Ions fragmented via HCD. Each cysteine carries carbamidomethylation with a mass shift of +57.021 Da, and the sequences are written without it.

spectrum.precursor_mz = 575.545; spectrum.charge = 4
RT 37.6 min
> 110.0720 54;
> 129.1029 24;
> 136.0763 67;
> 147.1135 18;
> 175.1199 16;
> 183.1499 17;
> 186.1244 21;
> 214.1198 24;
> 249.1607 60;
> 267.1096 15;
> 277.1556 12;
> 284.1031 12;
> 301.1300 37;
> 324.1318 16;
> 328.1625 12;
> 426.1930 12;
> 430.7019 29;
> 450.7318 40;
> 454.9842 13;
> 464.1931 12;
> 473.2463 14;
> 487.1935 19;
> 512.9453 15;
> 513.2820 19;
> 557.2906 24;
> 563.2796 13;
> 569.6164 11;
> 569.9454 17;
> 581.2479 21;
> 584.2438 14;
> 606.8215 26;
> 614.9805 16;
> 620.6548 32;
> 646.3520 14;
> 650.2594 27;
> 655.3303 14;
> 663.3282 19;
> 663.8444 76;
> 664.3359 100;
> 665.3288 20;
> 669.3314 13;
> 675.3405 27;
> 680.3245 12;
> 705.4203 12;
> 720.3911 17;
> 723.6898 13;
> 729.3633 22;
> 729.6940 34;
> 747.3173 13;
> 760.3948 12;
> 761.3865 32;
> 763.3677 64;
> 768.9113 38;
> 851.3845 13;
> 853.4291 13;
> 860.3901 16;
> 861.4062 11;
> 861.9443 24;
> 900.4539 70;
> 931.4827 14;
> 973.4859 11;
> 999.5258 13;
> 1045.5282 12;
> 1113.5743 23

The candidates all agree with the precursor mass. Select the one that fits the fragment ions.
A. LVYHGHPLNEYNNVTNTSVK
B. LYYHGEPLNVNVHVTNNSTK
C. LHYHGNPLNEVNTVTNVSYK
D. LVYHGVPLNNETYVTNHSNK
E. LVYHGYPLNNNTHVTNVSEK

Select B (LYYHGEPLNVNVHVTNNSTK). Totals of matched b and y ions: 3 for A, 20 for B, 2 for C, 4 for D and 4 for E.

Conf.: 0.99
Fragment annotation: 147.1135 -> y1 | 563.2796 -> y5 | 664.3359 -> y6 | 900.4539 -> y8 | 450.7318 -> y8++ | 999.5258 -> y9 | 1113.5743 -> y10 | 557.2906 -> y10++ | 606.8215 -> y11++ | 663.8444 -> y12++ | 720.3911 -> y13++ | 768.9113 -> y14++ | 512.9453 -> y14+++ | 861.9443 -> y16++ | 620.6548 -> y17+++ | 729.3633 -> y19+++ | 277.1556 -> b2 | 860.3901 -> b7 | 430.7019 -> b7++ | 973.4859 -> b8 | 129.1029 -> y1-H2O | 655.3303 -> y12-NH3++ | 760.3948 -> y14-NH3++ | 853.4291 -> y16-NH3++ | 249.1607 -> a2 | 186.1244 -> internal-NV-CO | 214.1198 -> internal-NV | 301.1300 -> internal-YH | 324.1318 -> internal-HGE | 328.1625 -> internal-NVN | 464.1931 -> internal-YYH | 487.1935 -> internal-YHGE | 110.0720 -> imm(H) | 136.0763 -> imm(Y) | 513.2820 -> y14+++ isotope | 729.6940 -> y19+++ isotope